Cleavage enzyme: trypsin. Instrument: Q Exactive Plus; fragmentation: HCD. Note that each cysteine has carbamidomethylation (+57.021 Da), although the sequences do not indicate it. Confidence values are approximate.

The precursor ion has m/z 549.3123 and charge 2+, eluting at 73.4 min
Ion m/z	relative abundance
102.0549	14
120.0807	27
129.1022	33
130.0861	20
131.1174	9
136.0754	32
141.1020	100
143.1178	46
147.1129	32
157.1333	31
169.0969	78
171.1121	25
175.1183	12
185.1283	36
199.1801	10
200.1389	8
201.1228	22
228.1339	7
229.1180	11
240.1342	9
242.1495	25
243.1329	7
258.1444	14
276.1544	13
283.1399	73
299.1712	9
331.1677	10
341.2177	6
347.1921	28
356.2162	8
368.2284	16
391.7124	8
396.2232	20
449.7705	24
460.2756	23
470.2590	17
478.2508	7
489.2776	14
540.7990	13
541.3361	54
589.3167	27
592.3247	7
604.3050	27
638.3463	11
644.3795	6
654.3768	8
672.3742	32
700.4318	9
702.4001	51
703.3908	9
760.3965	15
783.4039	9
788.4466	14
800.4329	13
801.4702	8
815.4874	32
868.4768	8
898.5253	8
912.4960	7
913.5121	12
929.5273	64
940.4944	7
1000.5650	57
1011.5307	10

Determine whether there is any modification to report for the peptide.
No modifications to list.

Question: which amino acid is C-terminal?
Lysine, written K.

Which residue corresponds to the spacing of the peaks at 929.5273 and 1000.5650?
Subtraction gives 71.0377, which matches the residue mass of alanine (A) (71.0371).

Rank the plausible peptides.
* PANLLEIAEK [near certain, 99%]

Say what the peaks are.
immonium E = 102.0549; y1-H2O = 129.1022; y1-NH3 = 130.0861; a2 = 141.1020; y1 = 147.1129; int. IA-CO = 157.1333; b2 = 169.0969; int. IA = 185.1283; int. NL-CO = 200.1389; int. NL = 228.1339; int. LE = 243.1329; y2-H2O = 258.1444; y2 = 276.1544; b3 = 283.1399; int. ANL = 299.1712; int. NLL = 341.2177; y3 = 347.1921; int. LLE = 356.2162; a4 = 368.2284; b4 = 396.2232; y4 = 460.2756; int. NLLE = 470.2590; precursor-NH3++ = 540.7990; y5 = 589.3167; b6 = 638.3463; y6 = 702.4001; y7 = 815.4874; y8-NH3 = 912.4960; y8 = 929.5273; y9 = 1000.5650

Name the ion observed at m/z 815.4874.
That's y7 at m/z 815.4874, in other words the last 7 residues (LLEIAEK), charge 1+.